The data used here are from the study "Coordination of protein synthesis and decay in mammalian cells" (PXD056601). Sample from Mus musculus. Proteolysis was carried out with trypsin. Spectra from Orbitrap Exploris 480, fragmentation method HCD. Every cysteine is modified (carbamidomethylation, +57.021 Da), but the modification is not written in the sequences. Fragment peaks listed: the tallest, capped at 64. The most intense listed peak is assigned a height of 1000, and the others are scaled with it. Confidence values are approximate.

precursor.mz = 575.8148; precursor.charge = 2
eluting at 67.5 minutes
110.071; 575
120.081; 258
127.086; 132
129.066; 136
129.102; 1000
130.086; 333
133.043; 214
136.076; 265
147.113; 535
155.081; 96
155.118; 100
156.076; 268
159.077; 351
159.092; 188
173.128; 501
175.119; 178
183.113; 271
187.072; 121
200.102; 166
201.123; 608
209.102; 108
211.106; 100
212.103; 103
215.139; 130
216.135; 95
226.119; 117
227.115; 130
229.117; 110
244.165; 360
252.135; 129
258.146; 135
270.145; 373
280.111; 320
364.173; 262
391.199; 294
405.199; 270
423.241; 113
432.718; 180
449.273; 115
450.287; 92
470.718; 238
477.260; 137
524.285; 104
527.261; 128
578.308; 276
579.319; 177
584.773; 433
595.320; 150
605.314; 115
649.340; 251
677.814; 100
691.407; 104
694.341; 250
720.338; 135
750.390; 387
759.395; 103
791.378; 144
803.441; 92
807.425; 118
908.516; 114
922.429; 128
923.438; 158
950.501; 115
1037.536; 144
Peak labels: y1 +H 156.076, y2 +A 227.115, y3 +H 364.173, y4 +L 477.260, y5 +T 578.308, y6 +A 649.340, y7 +T 750.390, y9 +SL 950.501, y10 +S 1037.536, b2 +IS 201.123, y2-H2O 209.102, y8-H2O++ 423.241, b2-H2O 183.113, b3-H2O 270.145, a2 173.128, Imm-H 110.071
Leading candidate: ISSLTATLHAH (0.99)
Molecular formula: C50H83N15O16
Error: +0.7 ppm
Matched intensity: 32%
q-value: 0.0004
Residues whose order the peaks leave open: S3-L4